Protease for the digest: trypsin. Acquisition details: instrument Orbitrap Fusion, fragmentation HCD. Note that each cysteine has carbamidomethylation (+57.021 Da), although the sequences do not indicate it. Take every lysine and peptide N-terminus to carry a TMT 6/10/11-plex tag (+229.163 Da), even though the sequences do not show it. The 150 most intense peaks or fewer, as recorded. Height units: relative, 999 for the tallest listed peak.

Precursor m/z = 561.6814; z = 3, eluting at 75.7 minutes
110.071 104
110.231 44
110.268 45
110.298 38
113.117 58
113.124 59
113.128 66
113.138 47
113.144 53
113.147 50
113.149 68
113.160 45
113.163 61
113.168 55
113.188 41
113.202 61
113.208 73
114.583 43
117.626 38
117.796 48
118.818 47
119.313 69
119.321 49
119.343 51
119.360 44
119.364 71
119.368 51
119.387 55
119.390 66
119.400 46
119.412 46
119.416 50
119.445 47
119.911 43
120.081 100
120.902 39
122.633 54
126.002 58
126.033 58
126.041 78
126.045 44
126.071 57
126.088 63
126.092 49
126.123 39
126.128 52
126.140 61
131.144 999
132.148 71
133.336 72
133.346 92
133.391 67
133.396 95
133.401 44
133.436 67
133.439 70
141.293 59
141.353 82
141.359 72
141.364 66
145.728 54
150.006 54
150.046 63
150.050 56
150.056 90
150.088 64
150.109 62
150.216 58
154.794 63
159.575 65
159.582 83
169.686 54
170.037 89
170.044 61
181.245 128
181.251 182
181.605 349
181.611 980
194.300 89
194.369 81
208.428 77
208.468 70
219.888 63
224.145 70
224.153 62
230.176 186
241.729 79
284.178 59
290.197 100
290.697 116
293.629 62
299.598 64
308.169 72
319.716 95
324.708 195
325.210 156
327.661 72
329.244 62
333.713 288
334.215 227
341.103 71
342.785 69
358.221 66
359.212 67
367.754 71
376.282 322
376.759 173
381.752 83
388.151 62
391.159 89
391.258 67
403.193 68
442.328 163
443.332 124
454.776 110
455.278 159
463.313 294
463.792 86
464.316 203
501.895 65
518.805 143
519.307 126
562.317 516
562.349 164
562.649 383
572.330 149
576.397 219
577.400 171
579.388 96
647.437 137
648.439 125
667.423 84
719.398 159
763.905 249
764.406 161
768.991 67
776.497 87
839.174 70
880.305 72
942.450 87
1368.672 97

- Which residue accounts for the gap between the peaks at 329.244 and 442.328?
  It works out to 113.084, which fits leucine or isoleucine (L/I) (residue mass 113.084).

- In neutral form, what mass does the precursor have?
  From (m/z − 1.00728) × 3 we get 1682.022 Da.

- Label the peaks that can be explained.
  376.28: y1 +K, 463.31: y2 +S, 576.40: y3 +L, 647.44: y4 +A, 329.24: b1 +V, 442.33: b2 +L, 579.39: b3 +H, 290.20: b3^2, 333.71: b4^2 +S, 454.78: b6^2 +LE, 518.81: b7^2 +Q, 324.71: b4-18^2, 110.07: imm(H), 126.12: tag reporter, 126.13: tag reporter, 131.14: tag reporter, 132.15: tag reporter iso1, 325.21: b4-18^2 iso1, 334.22: b4^2 iso1, 519.31: b7^2 iso1, 577.40: y3 iso1

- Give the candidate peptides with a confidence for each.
  VLHSLEQALSK, 0.99

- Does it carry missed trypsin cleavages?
  No.